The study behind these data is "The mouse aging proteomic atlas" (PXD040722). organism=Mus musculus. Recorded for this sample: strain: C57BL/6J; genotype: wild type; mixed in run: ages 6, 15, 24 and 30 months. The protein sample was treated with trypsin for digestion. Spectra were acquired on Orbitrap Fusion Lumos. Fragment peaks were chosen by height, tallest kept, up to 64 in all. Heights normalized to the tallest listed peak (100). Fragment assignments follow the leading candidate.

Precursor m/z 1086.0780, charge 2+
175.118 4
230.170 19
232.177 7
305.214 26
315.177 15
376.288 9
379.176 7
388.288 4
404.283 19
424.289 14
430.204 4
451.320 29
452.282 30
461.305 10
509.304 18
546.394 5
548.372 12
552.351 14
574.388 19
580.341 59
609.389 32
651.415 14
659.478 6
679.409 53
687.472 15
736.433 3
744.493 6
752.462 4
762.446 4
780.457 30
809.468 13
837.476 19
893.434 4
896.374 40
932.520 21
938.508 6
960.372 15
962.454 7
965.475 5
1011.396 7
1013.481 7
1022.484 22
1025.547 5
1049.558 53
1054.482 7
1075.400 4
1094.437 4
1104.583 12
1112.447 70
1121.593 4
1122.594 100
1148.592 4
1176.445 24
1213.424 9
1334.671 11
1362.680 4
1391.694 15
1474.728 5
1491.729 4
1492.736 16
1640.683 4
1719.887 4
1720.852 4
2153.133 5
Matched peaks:
305.214,tag ion
424.289,a1
451.320,y1
452.282,b1
509.304,b2
552.351,a3
580.341,b3
609.389,y3
651.415,a4
679.409,b4
752.462,a5
762.446,b5-H2O
780.457,b5
809.468,y5
837.476,b6
938.508,y6
1025.547,y7
1049.558,b8
1104.583,y8-H2O
1122.594,y8
1334.671,y10
1362.680,b11
1391.694,y11
1474.728,y12-H2O
1491.729,b12
1492.736,y12
Match: [TMTpro]-FGAVTGPDPSEEAGTK[TMTpro] (99%)
Chemical formula: C83[13C]14H153N19[15N]4O32
Error: +0.5 ppm
Share of listed intensity explained: 57%
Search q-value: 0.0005
Source protein: Protein-glutamine gamma-glutamyltransferase 2 (Tgm2, P21981)
Residues: 59-74
Neutral mass: 2170.141 Da